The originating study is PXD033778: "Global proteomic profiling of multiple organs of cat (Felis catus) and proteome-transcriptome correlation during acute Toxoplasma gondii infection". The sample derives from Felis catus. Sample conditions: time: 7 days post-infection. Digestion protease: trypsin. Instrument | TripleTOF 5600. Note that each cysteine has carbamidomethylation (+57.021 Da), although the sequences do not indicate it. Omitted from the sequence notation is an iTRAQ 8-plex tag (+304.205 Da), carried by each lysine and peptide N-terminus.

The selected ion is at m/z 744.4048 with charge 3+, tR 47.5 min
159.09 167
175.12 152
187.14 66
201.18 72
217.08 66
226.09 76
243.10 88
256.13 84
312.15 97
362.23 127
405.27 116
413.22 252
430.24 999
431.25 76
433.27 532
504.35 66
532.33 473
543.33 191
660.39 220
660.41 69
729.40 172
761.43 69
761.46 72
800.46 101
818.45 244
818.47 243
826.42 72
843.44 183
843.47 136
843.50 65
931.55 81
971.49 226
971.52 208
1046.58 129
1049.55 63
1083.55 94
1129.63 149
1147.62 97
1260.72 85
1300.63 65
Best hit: GAVQTGLDTIQNWLPGTR
Reliability: 0.99
PTMs: only the fixed ones
Chemical formula: C91[13C]7H159N28[15N]O30
Calculated monoisotopic mass: 2230.2013 Da
Precursor mass error: -3.9 ppm
Cleavages seen: 15 of 17
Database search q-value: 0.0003
Observed mass: 2230.193 Da
Order not fixed by the main ion series: P15-T17
Peak labels: 175.12 [y1] | 430.24 [y4] | 543.33 [y5] | 729.40 [y6] | 843.44 [y7] | 971.49 [y8] | 362.23 [b1] | 433.27 [b2] | 532.33 [b3] | 660.41 [b4] | 761.46 [b5] | 818.47 [b6] | 931.55 [b7] | 1046.58 [b8] | 1147.62 [b9] | 1260.72 [b10] | 413.22 [y4-17] | 826.42 [y7-17] | 800.46 [b6-18] | 1129.63 [b9-18] | 405.27 [a2] | 504.35 [a3] | 217.08 [int. DT] | 256.13 [int. PGT] | 159.09 [imm W]